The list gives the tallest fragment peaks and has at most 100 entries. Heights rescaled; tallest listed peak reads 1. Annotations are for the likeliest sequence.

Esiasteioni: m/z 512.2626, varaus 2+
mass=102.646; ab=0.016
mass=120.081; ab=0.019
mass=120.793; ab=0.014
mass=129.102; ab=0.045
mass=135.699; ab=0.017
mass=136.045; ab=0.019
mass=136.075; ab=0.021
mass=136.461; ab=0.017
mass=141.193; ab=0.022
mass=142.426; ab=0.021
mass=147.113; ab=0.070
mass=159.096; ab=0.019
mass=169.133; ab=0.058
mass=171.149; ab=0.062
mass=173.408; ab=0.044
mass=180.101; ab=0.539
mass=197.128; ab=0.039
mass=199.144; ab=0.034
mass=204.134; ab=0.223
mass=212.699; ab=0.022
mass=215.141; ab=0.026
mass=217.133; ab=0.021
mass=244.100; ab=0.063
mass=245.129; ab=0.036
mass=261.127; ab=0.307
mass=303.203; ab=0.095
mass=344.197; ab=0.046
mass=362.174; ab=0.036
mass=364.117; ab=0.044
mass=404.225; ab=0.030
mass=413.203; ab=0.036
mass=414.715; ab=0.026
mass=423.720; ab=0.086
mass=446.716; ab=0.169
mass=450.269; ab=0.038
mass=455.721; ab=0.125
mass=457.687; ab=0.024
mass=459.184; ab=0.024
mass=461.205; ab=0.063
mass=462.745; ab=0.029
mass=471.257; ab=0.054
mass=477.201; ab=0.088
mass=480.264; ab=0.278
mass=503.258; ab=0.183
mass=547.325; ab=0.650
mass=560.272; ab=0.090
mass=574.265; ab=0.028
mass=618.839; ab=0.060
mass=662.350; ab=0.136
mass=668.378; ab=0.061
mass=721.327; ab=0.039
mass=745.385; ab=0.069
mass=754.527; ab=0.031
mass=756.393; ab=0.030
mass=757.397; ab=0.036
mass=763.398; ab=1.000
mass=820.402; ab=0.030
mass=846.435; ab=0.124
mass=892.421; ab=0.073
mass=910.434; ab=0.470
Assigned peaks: {"763.398": "y(7)", "547.325": "y(5)", "910.434": "y(8)", "261.127": "b(2)", "480.264": "prec-CH4SO^2", "204.134": "y(2)", "503.258": "prec-H2O^2", "446.716": "y(8)-H2O^2", "662.350": "y(6)", "455.721": "y(8)^2", "846.435": "y(8)-CH4SO", "303.203": "y(3)", "477.201": "b(4)", "423.720": "y(8)-CH4SO^2", "892.421": "y(8)-H2O", "147.113": "y(1)", "745.385": "y(7)-H2O", "461.205": "int TDPF", "344.197": "int PFV", "129.102": "y(1)-H2O", "364.117": "int M[+15.9949]TD", "721.327": "b(6)", "197.128": "b(2)-CH4SO", "450.269": "y(4)", "413.203": "b(4)-CH4SO", "245.129": "int PF", "362.174": "b(3)", "756.393": "b(7)-CH4SO", "217.133": "int PF-CO", "120.081": "F immonium"}
Leading candidate: IM[+15.9949]TDPFVGK (very strong, 99%)
PTMs: oxidation on M2
Molecular formula: C46H74N10O14S
Matched intensity: 75%
Organism: Ferrimicrobium acidiphilum
Stretches of unproven order: none

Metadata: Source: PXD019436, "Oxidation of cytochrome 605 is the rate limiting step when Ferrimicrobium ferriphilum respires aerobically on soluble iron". The analysed material came from Ferrimicrobium acidiphilum DSM 19497. Proteolytic enzyme: trypsin. The spectra come from Orbitrap Fusion, and fragmentation was by HCD.